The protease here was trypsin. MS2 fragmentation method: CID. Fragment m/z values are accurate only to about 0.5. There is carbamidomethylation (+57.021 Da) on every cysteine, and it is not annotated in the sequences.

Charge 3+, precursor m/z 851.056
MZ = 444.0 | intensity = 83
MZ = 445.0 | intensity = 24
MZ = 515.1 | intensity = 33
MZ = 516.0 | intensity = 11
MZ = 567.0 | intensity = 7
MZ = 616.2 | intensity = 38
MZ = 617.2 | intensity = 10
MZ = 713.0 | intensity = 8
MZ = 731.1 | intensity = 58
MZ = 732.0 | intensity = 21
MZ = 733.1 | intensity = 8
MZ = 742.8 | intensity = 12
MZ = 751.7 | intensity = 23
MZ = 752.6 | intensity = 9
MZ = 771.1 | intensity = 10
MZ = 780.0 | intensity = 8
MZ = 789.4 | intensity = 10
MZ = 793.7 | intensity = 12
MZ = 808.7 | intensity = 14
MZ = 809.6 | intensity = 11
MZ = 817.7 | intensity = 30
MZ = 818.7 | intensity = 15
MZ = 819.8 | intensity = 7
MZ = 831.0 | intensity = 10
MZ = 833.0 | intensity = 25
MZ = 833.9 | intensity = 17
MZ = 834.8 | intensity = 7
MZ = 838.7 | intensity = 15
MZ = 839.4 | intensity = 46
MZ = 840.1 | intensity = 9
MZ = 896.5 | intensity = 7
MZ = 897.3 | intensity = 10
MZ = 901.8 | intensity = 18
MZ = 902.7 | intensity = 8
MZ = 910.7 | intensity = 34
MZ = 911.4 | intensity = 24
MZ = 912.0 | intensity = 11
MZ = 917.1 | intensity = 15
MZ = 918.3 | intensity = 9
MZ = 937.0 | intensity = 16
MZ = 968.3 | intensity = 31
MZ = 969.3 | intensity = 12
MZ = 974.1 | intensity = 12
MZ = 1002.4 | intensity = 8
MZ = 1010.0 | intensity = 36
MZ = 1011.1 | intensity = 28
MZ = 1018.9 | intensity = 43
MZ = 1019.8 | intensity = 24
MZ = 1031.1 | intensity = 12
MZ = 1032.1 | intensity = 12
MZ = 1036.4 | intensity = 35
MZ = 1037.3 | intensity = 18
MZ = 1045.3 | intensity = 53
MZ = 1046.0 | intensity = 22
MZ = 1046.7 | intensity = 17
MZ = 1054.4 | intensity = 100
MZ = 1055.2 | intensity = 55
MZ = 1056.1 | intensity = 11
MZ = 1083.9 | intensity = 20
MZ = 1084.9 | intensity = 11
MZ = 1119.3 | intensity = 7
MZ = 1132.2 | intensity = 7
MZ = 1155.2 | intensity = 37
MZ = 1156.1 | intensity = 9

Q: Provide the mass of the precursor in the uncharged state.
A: It is 2550.146 Da, since (m/z − 1.00728) × 3 gives that value.

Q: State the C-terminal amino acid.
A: That is arginine (R).

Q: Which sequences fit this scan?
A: EIAAFFGQTSHETTGGWDTAPDGR (prob. 0.99)

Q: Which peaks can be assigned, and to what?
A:
444.0  y4
445.0  y4 isotope
515.1  y5
516.0  y5 isotope
567.0  y11 2+
616.2  y6
731.1  y7
732.0  y7 isotope
789.4  b15 2+
793.7  y15 2+
817.7  b16 2+
910.7  b17 2+
917.1  y8
918.3  y8 isotope
937.0  y18 2+
968.3  b18 2+
974.1  y9
1010.0  b19-H2O 2+ or y19 2+
1018.9  b19 2+
1031.1  y10
1045.3  b20-H2O 2+
1054.4  b20 2+
1083.9  y20 2+
1119.3  y21 2+
1132.2  y11
1155.2  y22 2+

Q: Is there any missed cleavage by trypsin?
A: None were missed.

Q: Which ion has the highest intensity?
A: At m/z 1054.4: b20 2+, corresponding to the first 20 residues (EIAAFFGQTSHETTGGWDTA), charge 2+.

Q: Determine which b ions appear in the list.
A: b15, b16, b17, b18, b19 and b20.